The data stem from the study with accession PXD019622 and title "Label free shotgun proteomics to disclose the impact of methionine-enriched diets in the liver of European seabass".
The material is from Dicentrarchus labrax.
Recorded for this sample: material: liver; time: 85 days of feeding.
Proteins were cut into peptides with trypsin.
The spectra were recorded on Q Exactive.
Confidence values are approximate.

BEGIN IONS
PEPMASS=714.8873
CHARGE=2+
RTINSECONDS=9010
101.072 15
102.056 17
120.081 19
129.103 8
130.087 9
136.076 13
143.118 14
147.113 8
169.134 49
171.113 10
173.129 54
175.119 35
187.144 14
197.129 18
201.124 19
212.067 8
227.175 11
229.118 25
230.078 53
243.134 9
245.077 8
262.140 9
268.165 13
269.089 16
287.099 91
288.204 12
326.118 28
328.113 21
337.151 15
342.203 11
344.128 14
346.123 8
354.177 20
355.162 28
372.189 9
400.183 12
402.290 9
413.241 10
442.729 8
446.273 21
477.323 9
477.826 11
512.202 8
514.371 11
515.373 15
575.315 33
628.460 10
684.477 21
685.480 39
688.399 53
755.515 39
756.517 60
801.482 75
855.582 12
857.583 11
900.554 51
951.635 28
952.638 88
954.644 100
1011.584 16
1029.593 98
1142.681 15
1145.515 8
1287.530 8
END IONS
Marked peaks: 175.119 y1, 446.273 y4, 575.315 y5, 688.399 y6, 801.482 y7, 900.554 y8, 1029.593 y9, 1142.681 y10, 230.078 b2, 287.099 b3, 400.183 b4, 1011.584 y9-H2O, 212.067 b2-H2O, 269.089 b3-H2O, 512.202 b5-NH3, 372.189 a4, 342.203 int IEV, 102.056 Imm-E
Ranking: {"DNGIEVLLEALSR": "secure, 99%"}
Monoisotopic mass: 1427.7620 Da
Error: -1.4 ppm
Explained intensity: 39%
Backbone bonds with an ion: 9 of 12
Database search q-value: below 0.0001
Observed mass: 1427.760 Da
Order not fixed by the main ion series: D1-N2, A10-S12